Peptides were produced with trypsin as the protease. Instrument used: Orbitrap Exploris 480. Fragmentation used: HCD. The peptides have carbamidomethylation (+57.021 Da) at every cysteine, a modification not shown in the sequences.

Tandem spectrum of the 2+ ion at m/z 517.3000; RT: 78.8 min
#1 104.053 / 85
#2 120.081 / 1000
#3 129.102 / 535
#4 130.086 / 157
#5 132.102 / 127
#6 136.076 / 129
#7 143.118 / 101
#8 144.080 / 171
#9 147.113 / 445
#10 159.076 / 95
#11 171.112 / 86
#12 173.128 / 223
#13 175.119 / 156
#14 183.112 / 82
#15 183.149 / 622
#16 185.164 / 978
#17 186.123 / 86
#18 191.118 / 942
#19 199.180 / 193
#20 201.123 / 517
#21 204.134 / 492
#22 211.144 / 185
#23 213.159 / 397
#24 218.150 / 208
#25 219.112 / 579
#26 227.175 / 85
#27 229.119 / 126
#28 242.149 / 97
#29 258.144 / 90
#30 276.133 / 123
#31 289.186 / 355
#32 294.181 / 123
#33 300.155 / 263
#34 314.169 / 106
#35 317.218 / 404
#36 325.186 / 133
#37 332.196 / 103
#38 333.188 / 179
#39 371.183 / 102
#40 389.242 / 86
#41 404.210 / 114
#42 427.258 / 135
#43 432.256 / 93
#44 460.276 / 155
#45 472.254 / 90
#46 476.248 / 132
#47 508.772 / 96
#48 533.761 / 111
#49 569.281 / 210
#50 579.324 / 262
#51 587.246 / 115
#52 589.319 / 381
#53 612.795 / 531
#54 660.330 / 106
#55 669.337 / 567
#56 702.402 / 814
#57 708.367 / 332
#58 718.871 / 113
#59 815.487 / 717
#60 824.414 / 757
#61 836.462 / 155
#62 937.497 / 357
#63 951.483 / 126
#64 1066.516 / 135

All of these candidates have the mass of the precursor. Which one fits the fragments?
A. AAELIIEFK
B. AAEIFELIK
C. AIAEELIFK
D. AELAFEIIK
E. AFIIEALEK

It's E: AFIIEALEK. b and y ion matches: 2 for A, 1 for B, 2 for C, 2 for D and 8 for E.

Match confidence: secure
Assigned peaks:
| m/z | ion |
|---|---|
| 120.08 | imm. F |
| 129.10 | y(1)-18 |
| 130.09 | y(1)-17 |
| 147.11 | y(1) |
| 191.12 | a(2) |
| 219.11 | b(2) |
| 258.14 | y(2)-18 |
| 314.17 | IEA internal |
| 332.20 | b(3) |
| 389.24 | y(3) |
| 460.28 | y(4) |
| 589.32 | y(5) |
| 702.40 | y(6) |
| 815.49 | y(7) |
Apparently also in the isolation window: LVLSADDKEFVGTR/3 at m/z 517.28, with y(1) 175.12, b(2) 213.16, y(3) 333.19, y(4) 432.26, y(5) 579.32, y(6) 708.37, y(7) 836.46, y(8) 951.48, y(9) 1066.52